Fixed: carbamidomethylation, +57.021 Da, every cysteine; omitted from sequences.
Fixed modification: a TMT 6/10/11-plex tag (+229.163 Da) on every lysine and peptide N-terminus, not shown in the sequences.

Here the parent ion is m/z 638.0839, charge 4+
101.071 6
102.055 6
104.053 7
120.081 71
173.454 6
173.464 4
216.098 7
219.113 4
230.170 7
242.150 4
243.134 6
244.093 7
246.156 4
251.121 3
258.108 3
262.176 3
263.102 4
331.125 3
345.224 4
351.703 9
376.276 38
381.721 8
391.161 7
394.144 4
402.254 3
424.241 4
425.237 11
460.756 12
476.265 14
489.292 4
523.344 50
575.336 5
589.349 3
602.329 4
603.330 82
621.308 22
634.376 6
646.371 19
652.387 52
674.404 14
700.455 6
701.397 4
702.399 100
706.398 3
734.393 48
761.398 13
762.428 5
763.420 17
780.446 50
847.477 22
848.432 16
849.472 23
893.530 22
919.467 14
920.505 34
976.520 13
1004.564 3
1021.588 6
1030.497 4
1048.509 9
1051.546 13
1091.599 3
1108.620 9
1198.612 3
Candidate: ATSNVFAMFDQSQIQEFK, probability 99%
Chemical formula: C109[13C]8H179N25[15N]2O34S
Error: +1.1 ppm
Share of listed intensity explained: 71%
Bonds covered: 15 of 17
Precursor neutral mass: 2548.306 Da
Residues the ladder does not order: A1-T2, D10-Q11
Ions assigned:
101.071 6 imm(Q)
102.055 6 imm(E)
104.053 7 imm(M)
120.081 71 imm(F)
173.454 6 ?
173.464 4 ?
216.098 7 QS internal
219.113 4 FA internal
230.170 7 intact tag
242.150 4 QI internal
243.134 6 ?
244.093 7 DQ internal
246.156 4 ?
251.121 3 ?
258.108 3 QE internal
262.176 3 y2(2+)
263.102 4 FD internal
331.125 3 DQS internal
345.224 4 ?
351.703 9 ?
376.276 38 y1
381.721 8 y4-H2O(2+)
391.161 7 FDQ internal
394.144 4 MFD internal
402.254 3 b2
424.241 4 ?
425.237 11 ?
460.756 12 ?
476.265 14 ?
489.292 4 b3
523.344 50 y2
575.336 5 a4
589.349 3 ?
602.329 4 ?
603.330 82 b4
621.308 22 ?
634.376 6 y3-H2O
646.371 19 ?
652.387 52 y3
674.404 14 a5
700.455 6 ?
701.397 4 ?
702.399 100 b5
706.398 3 ?
734.393 48 ?
761.398 13 ?
762.428 5 ?
763.420 17 y4-NH3
780.446 50 y4
847.477 22 ?
848.432 16 ?
849.472 23 b6
893.530 22 y5
919.467 14 ?
920.505 34 b7
976.520 13 ?
1004.564 3 y6-NH3
1021.588 6 y6
1030.497 4 ?
1048.509 9 ?
1051.546 13 b8
1091.599 3 y7-NH3
1108.620 9 y7
1198.612 3 b9

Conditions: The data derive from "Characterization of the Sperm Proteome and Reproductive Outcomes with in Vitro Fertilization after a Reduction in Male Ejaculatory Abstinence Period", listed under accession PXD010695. The sample was obtained from Homo sapiens. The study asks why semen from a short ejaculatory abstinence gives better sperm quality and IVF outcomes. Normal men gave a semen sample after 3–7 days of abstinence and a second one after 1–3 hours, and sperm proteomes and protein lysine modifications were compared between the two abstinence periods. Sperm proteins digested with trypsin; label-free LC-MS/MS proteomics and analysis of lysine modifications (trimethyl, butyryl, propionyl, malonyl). Sample details: material: sperm from semen; clinical group: normal. The digesting enzyme was trypsin. Measured on Orbitrap Fusion (HCD).